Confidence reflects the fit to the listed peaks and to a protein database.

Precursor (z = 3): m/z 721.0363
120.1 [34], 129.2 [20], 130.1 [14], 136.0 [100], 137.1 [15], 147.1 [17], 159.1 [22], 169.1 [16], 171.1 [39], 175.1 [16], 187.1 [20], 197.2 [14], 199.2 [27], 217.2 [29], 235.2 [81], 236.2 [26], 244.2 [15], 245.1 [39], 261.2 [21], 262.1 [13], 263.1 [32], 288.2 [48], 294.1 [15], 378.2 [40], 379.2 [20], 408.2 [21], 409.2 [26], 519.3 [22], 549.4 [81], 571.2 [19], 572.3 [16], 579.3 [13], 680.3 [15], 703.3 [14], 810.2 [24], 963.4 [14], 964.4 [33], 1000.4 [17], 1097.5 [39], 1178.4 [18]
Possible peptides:
- VVAIQDHTATLFNATGIDM(+15.99)K (90%)
Mods: oxidation on M19 | Chemical formula: C94H153N25O31S | Calculated monoisotopic mass: 2160.0885 Da | Explained intensity: 19% | Bond coverage: 6 of 19 | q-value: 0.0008 | Order taken from the database: A3-A14, G16-I17
Identified fragments: a2 at 171.1; Imm-F at 120.1; b2 at 199.2; y3 at 409.2; y1-H2O at 129.2; y1 at 147.1; y2 at 294.1; y6 at 680.3; y5 at 579.3

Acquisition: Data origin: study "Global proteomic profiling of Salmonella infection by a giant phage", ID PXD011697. The sample was obtained from Salmonella phage SPN3US. Sample details: material: cells; medium: M9CA medium with glucose. Peptides were generated by digestion with trypsin. The spectra were recorded on Orbitrap Fusion Lumos. Fragment masses are of low resolution, good to about 0.5 m/z.